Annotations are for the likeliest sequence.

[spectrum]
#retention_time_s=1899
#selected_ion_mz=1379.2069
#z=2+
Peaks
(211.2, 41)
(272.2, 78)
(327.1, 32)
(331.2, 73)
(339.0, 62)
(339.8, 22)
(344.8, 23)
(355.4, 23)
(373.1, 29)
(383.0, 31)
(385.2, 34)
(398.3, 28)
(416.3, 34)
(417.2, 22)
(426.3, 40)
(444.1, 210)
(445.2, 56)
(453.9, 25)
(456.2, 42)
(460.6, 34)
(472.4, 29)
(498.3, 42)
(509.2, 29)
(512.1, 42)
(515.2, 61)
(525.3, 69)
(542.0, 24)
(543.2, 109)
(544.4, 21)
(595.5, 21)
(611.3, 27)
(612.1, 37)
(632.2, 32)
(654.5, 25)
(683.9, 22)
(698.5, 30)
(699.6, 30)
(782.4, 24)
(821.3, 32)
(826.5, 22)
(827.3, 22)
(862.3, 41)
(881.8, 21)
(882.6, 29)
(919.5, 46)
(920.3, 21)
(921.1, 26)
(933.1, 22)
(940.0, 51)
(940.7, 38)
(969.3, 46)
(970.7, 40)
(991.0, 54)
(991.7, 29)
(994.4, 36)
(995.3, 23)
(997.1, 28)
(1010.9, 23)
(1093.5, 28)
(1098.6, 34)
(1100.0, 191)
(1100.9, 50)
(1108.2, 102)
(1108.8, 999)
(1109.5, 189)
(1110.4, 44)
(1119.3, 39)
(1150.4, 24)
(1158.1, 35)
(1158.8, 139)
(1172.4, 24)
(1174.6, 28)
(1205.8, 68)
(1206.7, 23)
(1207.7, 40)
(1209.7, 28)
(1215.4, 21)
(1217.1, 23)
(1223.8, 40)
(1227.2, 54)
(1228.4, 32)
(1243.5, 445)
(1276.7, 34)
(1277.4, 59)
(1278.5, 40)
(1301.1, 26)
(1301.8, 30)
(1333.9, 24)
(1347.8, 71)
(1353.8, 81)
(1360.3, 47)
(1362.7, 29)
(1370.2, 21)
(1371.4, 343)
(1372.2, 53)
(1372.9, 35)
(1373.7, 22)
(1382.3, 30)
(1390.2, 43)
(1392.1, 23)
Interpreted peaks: 272.2 [y2] | 331.2 [b4] | 385.2 [y3-H2O] | 416.3 [a5] | 426.3 [b5-H2O] | 444.1 [b5] | 445.2 [b5 isotope] | 515.2 [a6] | 525.3 [b6-H2O] | 543.2 [b6] | 862.3 [y8] | 919.5 [y9] | 920.3 [y9 isotope] | 1098.6 [a12] | 1108.2 [y22^2+] | 1109.5 [b12-NH3] | 1110.4 [b12-NH3 isotope] | 1243.5 [b26^2+] | 1276.7 [y13]
Peptide call: ASDGIVPLQSGTNKLASQAGMTGIGMPR
Confidence: probable
Also possible: none found
Calculated mass: 2756.3949 Da | Explained intensity: 29% | Organism: Caenorhabditis elegans | Neutral mass: 2756.399 Da | Stretches of unproven order: A1-G4, P7-L15, A16-A19, M21-M26, P27-R28

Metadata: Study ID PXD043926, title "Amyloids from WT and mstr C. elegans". The origin of the sample is Caenorhabditis elegans. The sample: strain: N2; genotype: wild type; material: whole worms; time: young adult; extract: amyloid enrichment (water-recovered, NaCl-precipitated insoluble fraction). Protease for the digest: trypsin. Spectra from Orbitrap Fusion Lumos, fragmentation method HCD. Fragments were measured at unit resolution, so match them within 0.5 m/z.